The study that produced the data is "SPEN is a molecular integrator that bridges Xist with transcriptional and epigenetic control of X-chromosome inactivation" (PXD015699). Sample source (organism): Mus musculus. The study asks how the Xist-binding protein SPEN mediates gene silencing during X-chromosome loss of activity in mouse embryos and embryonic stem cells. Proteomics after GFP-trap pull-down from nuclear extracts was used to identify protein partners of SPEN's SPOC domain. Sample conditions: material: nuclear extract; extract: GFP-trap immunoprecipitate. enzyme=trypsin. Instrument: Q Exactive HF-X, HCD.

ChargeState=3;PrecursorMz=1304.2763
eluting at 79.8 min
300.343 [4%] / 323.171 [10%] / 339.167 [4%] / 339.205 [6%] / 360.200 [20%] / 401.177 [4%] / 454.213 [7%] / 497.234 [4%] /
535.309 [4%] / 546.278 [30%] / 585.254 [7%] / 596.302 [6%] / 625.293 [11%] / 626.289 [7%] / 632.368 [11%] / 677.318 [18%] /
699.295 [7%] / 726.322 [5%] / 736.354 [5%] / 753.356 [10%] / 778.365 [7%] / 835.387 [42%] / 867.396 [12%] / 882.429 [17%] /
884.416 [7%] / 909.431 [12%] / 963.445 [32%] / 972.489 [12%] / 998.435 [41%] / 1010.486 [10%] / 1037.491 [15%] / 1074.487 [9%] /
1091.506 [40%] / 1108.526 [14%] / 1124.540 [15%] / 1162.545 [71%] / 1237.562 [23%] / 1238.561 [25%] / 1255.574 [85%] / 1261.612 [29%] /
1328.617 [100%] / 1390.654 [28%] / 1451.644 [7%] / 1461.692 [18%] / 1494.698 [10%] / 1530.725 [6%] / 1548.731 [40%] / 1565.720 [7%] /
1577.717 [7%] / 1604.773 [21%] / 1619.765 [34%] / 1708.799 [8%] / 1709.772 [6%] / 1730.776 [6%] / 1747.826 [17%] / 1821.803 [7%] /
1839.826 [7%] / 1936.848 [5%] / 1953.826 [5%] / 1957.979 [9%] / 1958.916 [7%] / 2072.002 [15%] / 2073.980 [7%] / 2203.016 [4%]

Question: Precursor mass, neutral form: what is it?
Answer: First m/z − 1.00728, then × 3: 3909.807 Da.

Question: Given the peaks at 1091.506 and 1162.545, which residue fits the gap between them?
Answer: Gap 71.039: alanine (A), residue mass 71.037.

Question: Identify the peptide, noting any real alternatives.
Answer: VSAPPGSSAQQNMPPQMMGGPIQASAEVAQQGTMWQGR
Confidence: 0.99

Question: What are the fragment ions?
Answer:
m/z 360.200: y3
m/z 546.278: y4
m/z 677.318: y5
m/z 339.167: y5(2+)
m/z 778.365: y6
m/z 835.387: y7
m/z 963.445: y8
m/z 1091.506: y9
m/z 1162.545: y10
m/z 1261.612: y11
m/z 1390.654: y12
m/z 1461.692: y13
m/z 1548.731: y14
m/z 1619.765: y15
m/z 1747.826: y16
m/z 1957.979: y18
m/z 2072.002: y20
m/z 2203.016: y21
m/z 1328.617: y25(2+)
m/z 596.302: b7
m/z 882.429: b10
m/z 1010.486: b11
m/z 1124.540: b12
m/z 1255.574: b13
m/z 1577.717: b16
m/z 1708.799: b17
m/z 1839.826: b18
m/z 1074.487: y9-NH3
m/z 1530.725: y14-H2O
m/z 1730.776: y16-NH3
m/z 736.354: b9-H2O
m/z 1237.562: b13-H2O
m/z 1238.561: b13-NH3
m/z 1821.803: b18-H2O
m/z 1936.848: b20-NH3
m/z 323.171: internal PPQ
m/z 339.205: internal PIQ
m/z 454.213: internal MPPQ
m/z 497.234: internal PPGSSA
m/z 585.254: internal PPQMM

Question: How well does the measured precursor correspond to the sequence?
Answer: Using the theoretical m/z of 1304.2746, one obtains an error of +1.3 ppm.

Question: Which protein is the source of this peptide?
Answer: AT-rich interactive domain-containing protein 1A (Arid1a, A2BH40), residues 1465 to 1502.

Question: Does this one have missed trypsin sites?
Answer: None.

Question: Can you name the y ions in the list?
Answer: y3, y4, y5, y6, y7, y8, y9, y10, y11, y12, y13, y14, y15, y16, y18, y20, y21 and y25.